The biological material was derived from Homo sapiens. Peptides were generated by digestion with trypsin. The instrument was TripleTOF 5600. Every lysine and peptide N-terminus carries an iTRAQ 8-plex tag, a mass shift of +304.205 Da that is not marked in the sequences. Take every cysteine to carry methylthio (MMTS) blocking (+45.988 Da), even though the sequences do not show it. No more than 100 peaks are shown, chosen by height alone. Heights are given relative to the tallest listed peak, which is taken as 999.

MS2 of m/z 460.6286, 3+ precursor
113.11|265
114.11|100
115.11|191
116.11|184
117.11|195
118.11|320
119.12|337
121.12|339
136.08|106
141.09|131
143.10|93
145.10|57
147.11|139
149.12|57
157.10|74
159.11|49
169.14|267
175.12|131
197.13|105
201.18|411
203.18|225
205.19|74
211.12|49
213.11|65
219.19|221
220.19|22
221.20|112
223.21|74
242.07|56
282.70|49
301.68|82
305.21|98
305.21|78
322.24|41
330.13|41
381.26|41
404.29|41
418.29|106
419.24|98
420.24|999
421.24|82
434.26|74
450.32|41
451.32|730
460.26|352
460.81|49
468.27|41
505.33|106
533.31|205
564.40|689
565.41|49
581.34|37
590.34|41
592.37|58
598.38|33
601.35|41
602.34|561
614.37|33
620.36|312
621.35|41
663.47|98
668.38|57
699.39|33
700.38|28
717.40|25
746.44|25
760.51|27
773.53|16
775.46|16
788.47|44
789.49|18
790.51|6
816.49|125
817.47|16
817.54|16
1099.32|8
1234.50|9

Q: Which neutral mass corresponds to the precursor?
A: 1378.864 Da, from (m/z − 1.00728) × 3.

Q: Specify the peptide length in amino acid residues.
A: The peptide is 7 residues long.

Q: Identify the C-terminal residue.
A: K (lysine).

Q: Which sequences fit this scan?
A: {"DISPVLK": "90%"}

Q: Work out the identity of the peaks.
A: b1 at 420.24 | y1 at 451.32 | y2 at 564.40 | b3-H2O at 602.34 | tag reporter at 121.12 | tag reporter at 119.12 | tag reporter at 118.11 | b3 at 620.36 | int. PV-CO at 169.14 | tag reporter at 113.11 | tag reporter at 117.11 | tag reporter at 115.11 | tag reporter at 116.11 | a2 at 505.33 | int. PV at 197.13 | tag reporter at 114.11 | y3 at 663.47 | whole tag at 305.21 | b1 M+1 at 421.24 | y2++ at 282.70 | b4-H2O at 699.39

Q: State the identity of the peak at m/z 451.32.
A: The peak at m/z 451.32 belongs to y1, i.e. the last residue (K), charge 1+.

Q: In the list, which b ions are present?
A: b1 and b3.

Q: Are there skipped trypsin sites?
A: Zero missed sites.

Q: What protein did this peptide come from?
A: Olfactory receptor 10K1 (OR10K1, Q8NGX5), residues 180 to 186 (not unique: other genes encoding it, 2).